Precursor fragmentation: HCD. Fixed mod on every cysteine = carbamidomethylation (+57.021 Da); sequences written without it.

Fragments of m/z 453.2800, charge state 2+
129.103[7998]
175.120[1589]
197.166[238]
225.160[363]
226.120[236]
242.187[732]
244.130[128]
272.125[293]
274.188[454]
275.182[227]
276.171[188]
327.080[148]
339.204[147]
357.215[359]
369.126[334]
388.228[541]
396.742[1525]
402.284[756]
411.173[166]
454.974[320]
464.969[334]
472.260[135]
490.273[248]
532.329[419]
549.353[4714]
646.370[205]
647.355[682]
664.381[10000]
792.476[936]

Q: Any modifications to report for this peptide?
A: Modifications to report: none.

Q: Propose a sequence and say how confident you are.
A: {"LKDFKVR": "fairly confident, 90%"}

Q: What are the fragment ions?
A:
175.120  y1 +R
274.188  y2 +V
402.284  y3 +K
549.353  y4 +F
275.182  y4^2
664.381  y5 +D
792.476  y6 +K
396.742  y6^2
242.187  b2 +LK
357.215  b3 +D
532.329  y4-NH3
646.370  y5-H2O
647.355  y5-NH3
388.228  y6-NH3^2
225.160  b2-NH3
339.204  b3-H2O
244.130  b4-NH3^2
276.171  int. FK

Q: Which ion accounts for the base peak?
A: The ion observed at m/z 664.381 is y5. It represents the last 5 residues (DFKVR), charge 1+.